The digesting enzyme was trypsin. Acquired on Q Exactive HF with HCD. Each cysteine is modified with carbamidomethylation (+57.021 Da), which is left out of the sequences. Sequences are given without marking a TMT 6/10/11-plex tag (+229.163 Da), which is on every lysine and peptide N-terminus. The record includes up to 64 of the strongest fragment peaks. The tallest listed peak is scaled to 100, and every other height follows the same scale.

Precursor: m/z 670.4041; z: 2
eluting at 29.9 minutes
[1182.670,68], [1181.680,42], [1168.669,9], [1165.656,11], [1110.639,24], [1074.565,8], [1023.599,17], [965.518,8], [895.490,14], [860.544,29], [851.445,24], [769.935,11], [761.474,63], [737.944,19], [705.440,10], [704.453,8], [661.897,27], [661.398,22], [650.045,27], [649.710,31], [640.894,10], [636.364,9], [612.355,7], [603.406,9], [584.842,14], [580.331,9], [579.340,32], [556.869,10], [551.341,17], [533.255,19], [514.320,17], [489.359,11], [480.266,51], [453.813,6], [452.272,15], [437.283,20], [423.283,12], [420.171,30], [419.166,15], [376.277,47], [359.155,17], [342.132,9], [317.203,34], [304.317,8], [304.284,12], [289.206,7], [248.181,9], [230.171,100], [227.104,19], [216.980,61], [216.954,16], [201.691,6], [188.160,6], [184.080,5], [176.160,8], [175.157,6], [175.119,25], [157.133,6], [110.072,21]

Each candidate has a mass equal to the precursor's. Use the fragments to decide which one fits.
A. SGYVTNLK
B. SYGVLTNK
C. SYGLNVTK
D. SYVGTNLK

Option D. Looking at matched b and y ions, we get 8 for A, 7 for B, 5 for C and 12 for D.

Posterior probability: 99%
Assignments: 376.277 [y1]; 489.359 [y2]; 603.406 [y3]; 704.453 [y4]; 761.474 [y5]; 860.544 [y6]; 1023.599 [y7]; 317.203 [b1]; 480.266 [b2]; 579.340 [b3]; 636.364 [b4]; 851.445 [b6]; 289.206 [a1]; 452.272 [a2]; 551.341 [a3]; 661.398 [prec-H2O++]; 661.897 [prec-NH3++]; 230.171 [cleaved tag]